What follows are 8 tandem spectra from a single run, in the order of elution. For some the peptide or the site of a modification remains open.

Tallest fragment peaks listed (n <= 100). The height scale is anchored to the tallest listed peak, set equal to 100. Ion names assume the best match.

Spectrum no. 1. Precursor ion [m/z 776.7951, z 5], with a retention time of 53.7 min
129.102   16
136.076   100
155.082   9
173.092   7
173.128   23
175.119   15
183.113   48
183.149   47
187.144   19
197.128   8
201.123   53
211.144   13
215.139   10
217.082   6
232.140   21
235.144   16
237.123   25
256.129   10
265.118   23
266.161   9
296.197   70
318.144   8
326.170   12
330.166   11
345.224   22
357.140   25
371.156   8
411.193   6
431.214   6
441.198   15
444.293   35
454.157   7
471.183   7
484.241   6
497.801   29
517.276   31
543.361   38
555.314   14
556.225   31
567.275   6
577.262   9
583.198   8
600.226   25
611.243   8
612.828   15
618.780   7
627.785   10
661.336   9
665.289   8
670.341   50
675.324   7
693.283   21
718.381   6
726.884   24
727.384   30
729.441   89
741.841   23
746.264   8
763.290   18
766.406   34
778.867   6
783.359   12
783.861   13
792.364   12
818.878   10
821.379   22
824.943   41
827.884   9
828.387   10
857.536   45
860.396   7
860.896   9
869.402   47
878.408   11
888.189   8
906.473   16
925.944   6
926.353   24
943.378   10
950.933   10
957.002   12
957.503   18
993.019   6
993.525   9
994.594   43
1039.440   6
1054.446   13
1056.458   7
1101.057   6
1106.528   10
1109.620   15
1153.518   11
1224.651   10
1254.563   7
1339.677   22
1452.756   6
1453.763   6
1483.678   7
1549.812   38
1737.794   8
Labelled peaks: 175.119 (y1+), 232.140 (y2+), 345.224 (y3+), 444.293 (y4+), 543.361 (y5+), 729.441 (y6+), 857.536 (y7+), 994.594 (y8+), 497.801 (y8++), 1109.620 (y9+), 1224.651 (y10+), 612.828 (y10++), 1339.677 (y11+), 1452.756 (y12+), 726.884 (y12++), 1549.812 (y13+), 517.276 (y13+++), 824.943 (y14++), 906.473 (y15++), 957.002 (y16++), 201.123 (b2+), 555.314 (b6+), 670.341 (b7+), 661.336 (y11-H2O++), 766.406 (y13-H2O++), 183.113 (b2-H2O+), 296.197 (b3-H2O+), 675.324 (b12-H2O++), 173.128 (a2+), 155.082 (int PG), 173.092 (int TA), 183.149 (int IP-CO), 187.144 (int TI-CO), 197.128 (int VP), 211.144 (int IP), 215.139 (int TI), 217.082 (int DT), 237.123 (int TY-CO), 265.118 (int TY), 266.161 (int HK), 326.170 (int PID), 330.166 (int TLD), 357.140 (int PGSD), 431.214 (int TLDT), 441.198 (int PIDD), 471.183 (int PGSDN), 556.225 (int PIDDD), 600.226 (int PGSDNE), 693.283 (int PIDDDH), 136.076 (Imm-Y), 727.384 (y12++ iso1), 957.503 (y16++ iso1), 1453.763 (y12+ iso1)
Possible peptides:
  VTIPGSDNEYYKVTLDTATYVPIDDDHKWVVLGR (prob. 99%)
PTMs: none
Backbone bonds with an ion: 19 of 33
From protein: Outer membrane protein assembly factor BamA (bamA, P0A942)
Organism: Escherichia coli

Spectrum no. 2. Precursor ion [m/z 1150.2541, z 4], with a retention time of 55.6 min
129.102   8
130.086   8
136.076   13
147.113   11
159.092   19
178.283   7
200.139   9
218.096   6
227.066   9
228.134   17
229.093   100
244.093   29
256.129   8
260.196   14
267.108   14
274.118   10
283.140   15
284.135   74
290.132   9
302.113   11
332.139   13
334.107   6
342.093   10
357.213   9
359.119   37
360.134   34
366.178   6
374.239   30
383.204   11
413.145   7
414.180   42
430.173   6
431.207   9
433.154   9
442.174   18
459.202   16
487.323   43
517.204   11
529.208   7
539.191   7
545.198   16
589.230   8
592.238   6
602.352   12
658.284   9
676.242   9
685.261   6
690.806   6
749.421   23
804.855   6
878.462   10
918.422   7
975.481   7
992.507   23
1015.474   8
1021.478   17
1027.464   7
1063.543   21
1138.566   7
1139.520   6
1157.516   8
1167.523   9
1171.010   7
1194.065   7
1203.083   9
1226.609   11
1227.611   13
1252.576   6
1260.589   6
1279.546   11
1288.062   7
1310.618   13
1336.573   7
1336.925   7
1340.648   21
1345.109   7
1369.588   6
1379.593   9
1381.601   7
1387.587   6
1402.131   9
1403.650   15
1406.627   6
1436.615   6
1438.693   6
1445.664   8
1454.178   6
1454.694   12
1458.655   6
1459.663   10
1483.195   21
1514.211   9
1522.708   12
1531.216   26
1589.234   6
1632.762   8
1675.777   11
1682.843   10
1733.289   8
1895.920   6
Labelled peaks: 147.113 (y1+), 260.196 (y2+), 374.239 (y3+), 487.323 (y4+), 602.352 (y5+), 749.421 (y6+), 878.462 (y7+), 992.507 (y8+), 1063.543 (y9+), 1226.609 (y10+), 1340.648 (y11+), 1682.843 (y14+), 1310.618 (y22++), 1403.650 (y23++), 1454.178 (y24++), 1531.216 (y26++), 229.093 (b3+), 360.134 (b4+), 459.202 (b5+), 129.102 (y1-H2O+), 130.086 (y1-NH3+), 357.213 (y3-NH3+), 975.481 (y8-NH3+), 1194.065 (y20-NH3++), 1445.664 (y24-NH3++), 1522.708 (y26-NH3++), 442.174 (b5-NH3+), 685.261 (b7-NH3+), 332.139 (a4+), 431.207 (a5+), 200.139 (int LN-CO), 228.134 (int LN), 244.093 (int DQ), 256.129 (int PGT), 274.118 (int DW-CO), 302.113 (int DW), 334.107 (int MDS), 359.119 (int DQD), 430.173 (int QDW), 433.154 (int DWM), 545.198 (int DQDW), 658.284 (int PGTWTD), 136.076 (Imm-Y), 159.092 (Imm-W), 1227.611 (y10+ iso1)
Possible peptides:
  GGNMVDQDWMDSSNPGTWTDESRHPDTQLNYANEFDLNIK (prob. 90%)
PTMs: none
Backbone bonds with an ion: 19 of 39
From protein: Protease 7 (ompT, P58603)
Organism: Escherichia coli

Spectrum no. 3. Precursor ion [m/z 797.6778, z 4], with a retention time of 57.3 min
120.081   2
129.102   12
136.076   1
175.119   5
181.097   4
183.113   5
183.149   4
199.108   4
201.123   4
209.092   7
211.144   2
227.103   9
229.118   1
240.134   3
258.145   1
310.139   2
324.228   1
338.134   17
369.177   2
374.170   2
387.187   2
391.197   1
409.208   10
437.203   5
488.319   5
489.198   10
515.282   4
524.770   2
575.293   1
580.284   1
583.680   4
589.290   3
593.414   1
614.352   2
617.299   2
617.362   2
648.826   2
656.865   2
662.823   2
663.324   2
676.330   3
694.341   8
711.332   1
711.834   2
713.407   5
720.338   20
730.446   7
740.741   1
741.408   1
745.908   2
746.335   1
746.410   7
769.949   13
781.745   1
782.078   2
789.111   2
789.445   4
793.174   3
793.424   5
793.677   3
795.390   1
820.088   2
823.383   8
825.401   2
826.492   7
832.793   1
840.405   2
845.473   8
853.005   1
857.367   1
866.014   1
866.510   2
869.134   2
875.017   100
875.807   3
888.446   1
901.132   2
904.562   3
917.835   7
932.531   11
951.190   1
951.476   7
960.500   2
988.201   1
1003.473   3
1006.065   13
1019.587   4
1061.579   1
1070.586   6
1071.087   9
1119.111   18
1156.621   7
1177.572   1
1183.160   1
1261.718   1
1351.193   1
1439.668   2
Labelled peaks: 175.119 (y1+), 488.319 (y4+), 617.362 (y5+), 730.446 (y6+), 845.473 (y7+), 960.500 (y8+), 1156.621 (y10+), 656.865 (y11++), 713.407 (y12++), 769.949 (y13++), 826.492 (y14++), 875.017 (y15++), 583.680 (y15+++), 932.531 (y16++), 1006.065 (y17++), 1070.586 (y18++), 1119.111 (y19++), 746.410 (y19+++), 1183.160 (y20++), 789.111 (y20+++), 917.835 (y23+++), 209.092 (b2+), 338.134 (b3+), 437.203 (b4+), 694.341 (b6+), 823.383 (b7+), 951.476 (b8+), 524.770 (b9++), 1177.572 (b10+), 589.290 (b10++), 662.823 (b11++), 1439.668 (b12+), 720.338 (b12++), 825.401 (b14++), 781.745 (b20+++), 820.088 (b21+++), 866.014 (y15-H2O++), 866.510 (y15-NH3++), 1061.579 (y18-H2O++), 676.330 (b6-H2O+), 580.284 (b10-H2O++), 711.332 (b12-H2O++), 181.097 (a2+), 310.139 (a3+), 409.208 (a4+), 795.390 (a7+), 793.174 (parent-H2O++++), 793.424 (parent-NH3++++), 183.113 (int TV-H2O), 183.149 (int PI-CO), 199.108 (int PE-CO), 201.123 (int TV), 211.144 (int PI), 227.103 (int PE), 229.118 (int EV), 240.134 (int KE-H2O), 258.145 (int KE), 324.228 (int PIL), 369.177 (int KEE-H2O), 374.170 (int PEF), 387.187 (int KEE), 489.198 (int PEFD), 515.282 (int KEEK), 593.414 (int PILLR), 120.081 (Imm-F), 663.324 (b11++ iso1), 711.834 (b12-H2O++ iso1), 782.078 (b20+++ iso1), 789.445 (y20+++ iso1), 793.677 (parent-NH3++++ iso1), 1071.087 (y18++ iso1)
Possible peptides:
  [Gln->pyro-Glu]-QPEVKEEKPEFDPILLRPVDDLELTVR (prob. 99%)
PTMs: cyclisation to pyroglutamate on the N-terminus
Backbone bonds with an ion: 21 of 26
From protein: DNA-directed RNA polymerase subunit alpha (rpoA, P0A7Z6)
Organism: Escherichia coli

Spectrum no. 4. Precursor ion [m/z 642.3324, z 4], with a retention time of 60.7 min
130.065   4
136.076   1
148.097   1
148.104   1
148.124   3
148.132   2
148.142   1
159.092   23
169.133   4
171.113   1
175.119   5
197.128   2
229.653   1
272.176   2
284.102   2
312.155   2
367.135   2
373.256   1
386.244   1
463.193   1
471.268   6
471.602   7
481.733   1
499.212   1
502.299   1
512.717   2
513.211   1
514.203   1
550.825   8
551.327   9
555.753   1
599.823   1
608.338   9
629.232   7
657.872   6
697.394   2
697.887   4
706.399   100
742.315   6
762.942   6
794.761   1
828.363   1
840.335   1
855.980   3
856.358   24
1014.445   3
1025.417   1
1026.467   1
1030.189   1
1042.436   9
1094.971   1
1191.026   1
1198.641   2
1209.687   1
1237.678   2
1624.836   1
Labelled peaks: 175.119 (y1+), 373.256 (y3+), 502.299 (y4+), 386.244 (y6++), 550.825 (y9++), 608.338 (y10++), 657.872 (y11++), 706.399 (y12++), 471.268 (y12+++), 762.942 (y13++), 855.980 (y14++), 367.135 (b3+), 514.203 (b4+), 629.232 (b5+), 742.315 (b6+), 856.358 (b7+), 1042.436 (b8+), 1198.641 (y10-NH3+), 599.823 (y10-NH3++), 697.394 (y12-H2O++), 697.887 (y12-NH3++), 1025.417 (b8-NH3+), 512.717 (b8-H2O++), 513.211 (b8-NH3++), 828.363 (a7+), 1014.445 (a8+), 169.133 (int PV-CO), 197.128 (int PV), 312.155 (int PVD), 159.092 (Imm-W), 471.602 (y12+++ iso1), 551.327 (y9++ iso1)
Possible peptides:
  HNDFDLNWIPVDSIERIEVVR (prob. 99%)
PTMs: none
Backbone bonds with an ion: 14 of 20
From protein: Colicin I receptor (cirA, P17315)
Organism: Escherichia coli

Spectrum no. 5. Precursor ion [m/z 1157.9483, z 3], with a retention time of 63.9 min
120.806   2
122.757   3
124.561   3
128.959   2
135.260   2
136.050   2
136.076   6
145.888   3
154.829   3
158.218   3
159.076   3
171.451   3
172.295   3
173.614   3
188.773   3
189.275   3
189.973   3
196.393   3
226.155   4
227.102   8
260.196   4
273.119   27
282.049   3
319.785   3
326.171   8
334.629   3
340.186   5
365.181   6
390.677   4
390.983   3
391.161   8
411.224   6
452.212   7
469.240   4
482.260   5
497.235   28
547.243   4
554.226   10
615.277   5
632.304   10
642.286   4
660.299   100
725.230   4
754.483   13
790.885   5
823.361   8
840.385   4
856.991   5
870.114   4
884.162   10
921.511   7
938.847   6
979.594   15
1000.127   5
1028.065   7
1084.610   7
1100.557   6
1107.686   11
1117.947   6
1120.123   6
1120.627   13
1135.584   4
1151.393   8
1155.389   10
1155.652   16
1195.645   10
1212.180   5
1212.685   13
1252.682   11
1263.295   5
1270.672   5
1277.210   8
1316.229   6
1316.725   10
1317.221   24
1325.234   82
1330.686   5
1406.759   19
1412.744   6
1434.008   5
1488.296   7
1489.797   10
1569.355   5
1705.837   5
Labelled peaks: 260.196 (y2+), 754.483 (y7+), 979.594 (y9+), 1107.686 (y10+), 856.991 (y15++), 921.511 (y16++), 1028.065 (y18++), 1084.610 (y19++), 1120.123 (y20++), 1155.652 (y21++), 1212.180 (y22++), 1325.234 (y24++), 1406.759 (y25++), 1488.296 (y26++), 326.171 (b3+), 497.235 (b5+), 660.299 (b6+), 823.361 (b7+), 1316.229 (y24-H2O++), 1316.725 (y24-NH3++), 365.181 (b4-H2O+), 642.286 (b6-H2O+), 469.240 (a5+), 632.304 (a6+), 159.076 (int TG), 226.155 (int KP), 227.102 (int PE), 273.119 (int TGN), 340.186 (int PEL), 391.161 (int ENF), 411.224 (int PELA), 482.260 (int PELAA), 136.076 (Imm-Y), 1120.627 (y20++ iso1), 1212.685 (y22++ iso1), 1317.221 (y24-NH3++ iso1)
Possible peptides:
  [Gln->pyro-Glu]-QITGNYYPELAALNVENFKTDKPQPVNALLK (prob. 99%)
PTMs: cyclisation to pyroglutamate on the N-terminus
Backbone bonds with an ion: 15 of 30
From protein: Outer membrane protein TolC (tolC, P02930)
Organism: Escherichia coli

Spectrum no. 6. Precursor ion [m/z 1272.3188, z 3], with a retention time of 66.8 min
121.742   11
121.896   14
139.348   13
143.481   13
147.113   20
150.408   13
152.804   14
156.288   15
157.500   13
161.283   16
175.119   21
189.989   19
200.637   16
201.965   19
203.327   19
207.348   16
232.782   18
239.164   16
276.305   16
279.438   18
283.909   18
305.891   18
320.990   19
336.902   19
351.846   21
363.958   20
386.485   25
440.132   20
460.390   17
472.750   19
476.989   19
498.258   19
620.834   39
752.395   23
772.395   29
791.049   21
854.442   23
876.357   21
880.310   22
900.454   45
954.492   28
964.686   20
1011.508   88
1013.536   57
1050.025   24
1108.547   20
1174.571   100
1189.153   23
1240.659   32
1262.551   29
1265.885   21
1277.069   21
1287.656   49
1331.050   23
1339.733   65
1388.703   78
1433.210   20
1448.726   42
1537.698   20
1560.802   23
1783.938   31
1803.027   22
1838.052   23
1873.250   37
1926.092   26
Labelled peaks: 147.113 (y1+), 752.395 (y7+), 954.492 (y9+), 1011.508 (y10+), 1174.571 (y11+), 1287.656 (y12+), 1388.703 (y13+), 772.395 (b7+), 900.454 (b8+), 1013.536 (b9+), 1240.659 (b11+), 620.834 (b11++), 1339.733 (b12+)
Possible peptides:
  RITTDNAQINLVTQDVTSEDLVTLYGTTFNSSGLK (prob. 90%)
PTMs: none
Backbone bonds with an ion: 12 of 34
From protein: Lipopolysaccharide export system protein LptC (lptC, P0ADW1)
Organism: Escherichia coli

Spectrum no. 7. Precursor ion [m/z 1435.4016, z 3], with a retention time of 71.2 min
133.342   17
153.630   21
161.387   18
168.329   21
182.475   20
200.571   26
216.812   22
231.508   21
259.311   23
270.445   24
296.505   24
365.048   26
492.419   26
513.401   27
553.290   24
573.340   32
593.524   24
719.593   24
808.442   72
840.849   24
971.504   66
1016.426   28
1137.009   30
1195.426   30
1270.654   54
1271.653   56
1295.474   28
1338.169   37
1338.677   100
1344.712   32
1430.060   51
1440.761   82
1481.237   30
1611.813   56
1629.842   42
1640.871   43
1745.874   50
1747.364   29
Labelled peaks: 808.442 (y8+), 971.504 (y9+), 1270.654 (y12+), 1440.761 (y14+), 1640.871 (y16+), 1338.169 (y25++), 1344.712 (b12+), 1629.842 (b15+), 1271.653 (y12+ iso1), 1338.677 (y25++ iso1)
Possible peptides:
  EKPTFLVANKTDGLDPDQAVVDFYSLGLGEIYPIAASHGR (prob. 60%)

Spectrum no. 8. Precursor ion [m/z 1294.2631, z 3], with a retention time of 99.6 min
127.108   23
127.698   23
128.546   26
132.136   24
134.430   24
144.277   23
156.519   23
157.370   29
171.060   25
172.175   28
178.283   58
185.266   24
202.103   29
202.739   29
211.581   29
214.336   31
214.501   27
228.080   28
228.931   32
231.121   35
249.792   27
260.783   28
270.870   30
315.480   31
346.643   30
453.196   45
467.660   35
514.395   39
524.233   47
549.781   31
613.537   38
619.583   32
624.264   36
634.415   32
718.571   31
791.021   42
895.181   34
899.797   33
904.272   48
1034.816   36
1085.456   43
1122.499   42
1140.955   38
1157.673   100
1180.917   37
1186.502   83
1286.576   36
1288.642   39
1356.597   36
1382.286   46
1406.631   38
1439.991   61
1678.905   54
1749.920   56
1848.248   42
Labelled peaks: 453.196 (y3+), 524.233 (y4+), 1085.456 (y9+), 1186.502 (y10+), 1356.597 (y12+), 1122.499 (y10-CH4SO+)
Possible peptides:
  SGMNPFLLDSEDVFIDLLTDSGTGAVTQSM[Oxidation]QAAMM[Oxidation]R (prob. 40%)
  SGMNPFLLDSEDVFIDLLTDSGTGAVTQSM[Oxidation]QAAM[Oxidation]MR (prob. 20%)
Positional isomers that this scan does not fully resolve.

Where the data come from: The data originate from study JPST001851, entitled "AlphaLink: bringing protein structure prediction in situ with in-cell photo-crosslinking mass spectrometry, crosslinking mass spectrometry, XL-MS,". The specimen is from Escherichia coli. Photo-leucine labelled E. coli UV-crosslinked in cells; membrane enrichment, SDS-PAGE in-gel trypsin digestion, SCX then SEC fractionation; C18 nanoLC on Orbitrap Fusion Lumos, DDA, decision-tree HCD, Orbitrap MS2. Experimental condition: run type: fraction series; strain: K12; material: cells; treatment: photo-leucine labelling and in-cell UV crosslinking; dose: 0.75 mM photo-leucine; time: 22 h growth; medium: M9 minimal medium with 0.2% glucose; extract: membrane fraction, crosslinked peptides enriched by SCX and SEC; fraction: SCX20_SEC6. The protein sample was treated with trypsin for digestion. The measurements were made on Orbitrap Fusion Lumos.